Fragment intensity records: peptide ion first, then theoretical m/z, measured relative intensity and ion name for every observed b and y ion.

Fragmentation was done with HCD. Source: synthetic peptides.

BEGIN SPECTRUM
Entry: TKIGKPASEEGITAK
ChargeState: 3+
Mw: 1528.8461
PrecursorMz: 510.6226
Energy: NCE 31
MZ & Abund & Annotation \\
147.113 & 246 & y1 \\
218.150 & 145 & y2 \\
230.150 & 434 & b2 \\
319.198 & 148 & y3 \\
343.234 & 142 & b3 \\
432.282 & 22 & y4 \\
456.761 & 17 & b9^2 \\
489.303 & 124 & y5 \\
501.759 & 517 & y10^2 \\
521.282 & 34 & b10^2 \\
528.350 & 36 & b5 \\
549.793 & 60 & b11^2 \\
565.806 & 132 & y11^2 \\
594.317 & 315 & y12^2 \\
606.335 & 32 & b12^2 \\
618.346 & 86 & y6 \\
650.859 & 1000 & y13^2 \\
656.859 & 38 & b13^2 \\
692.378 & 23 & b14^2 \\
714.906 & 35 & y14^2 \\
747.388 & 69 & y7 \\
834.420 & 126 & y8 \\
905.457 & 62 & y9 \\
1002.510 & 694 & y10 \\
1098.579 & 25 & b11 \\
END SPECTRUM

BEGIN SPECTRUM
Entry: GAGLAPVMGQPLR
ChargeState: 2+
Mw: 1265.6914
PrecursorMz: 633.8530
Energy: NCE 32
MZ & Abund & Annotation \\
129.066 & 14 & b2 \\
175.119 & 22 & y1 \\
186.087 & 66 & b3 \\
299.171 & 82 & b4 \\
370.208 & 80 & b5 \\
385.256 & 42 & y3 \\
449.252 & 156 & y8^2 \\
484.771 & 45 & y9^2 \\
513.314 & 9 & y4 \\
566.330 & 6 & b7 \\
570.336 & 94 & y5 \\
701.376 & 156 & y6 \\
800.445 & 56 & y7 \\
897.497 & 1000 & y8 \\
968.535 & 234 & y9 \\
1081.619 & 7 & y10 \\
1138.640 & 9 & y11 \\
END SPECTRUM

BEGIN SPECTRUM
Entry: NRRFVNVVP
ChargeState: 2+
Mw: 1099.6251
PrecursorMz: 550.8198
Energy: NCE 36
MZ & Abund & Annotation \\
116.071 & 794 & y1 \\
394.220 & 1000 & b6^2 \\
443.754 & 949 & b7^2 \\
493.288 & 800 & b8^2 \\
493.798 & 586 & y8^2 \\
886.501 & 246 & b7 \\
END SPECTRUM

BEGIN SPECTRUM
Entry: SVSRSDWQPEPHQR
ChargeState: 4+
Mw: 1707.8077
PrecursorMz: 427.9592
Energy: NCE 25
MZ & Abund & Annotation \\
175.119 & 26 & y1 \\
187.108 & 243 & b2 \\
220.622 & 24 & y3^2 \\
255.133 & 41 & y6^3 \\
269.148 & 428 & y4^2 \\
303.178 & 48 & y2 \\
333.670 & 4 & y5^2 \\
359.846 & 6 & y8^3 \\
382.196 & 753 & y6^2 \\
409.693 & 42 & b7^2 \\
440.236 & 64 & y3 \\
473.723 & 40 & b8^2 \\
479.232 & 9 & y11^3 \\
508.243 & 953 & y12^3 \\
522.249 & 26 & b9^2 \\
537.289 & 1000 & y4 \\
541.266 & 62 & y13^3 \\
596.778 & 5 & y9^2 \\
666.332 & 72 & y5 \\
763.385 & 587 & y6 \\
818.379 & 112 & b7 \\
946.438 & 43 & b8 \\
END SPECTRUM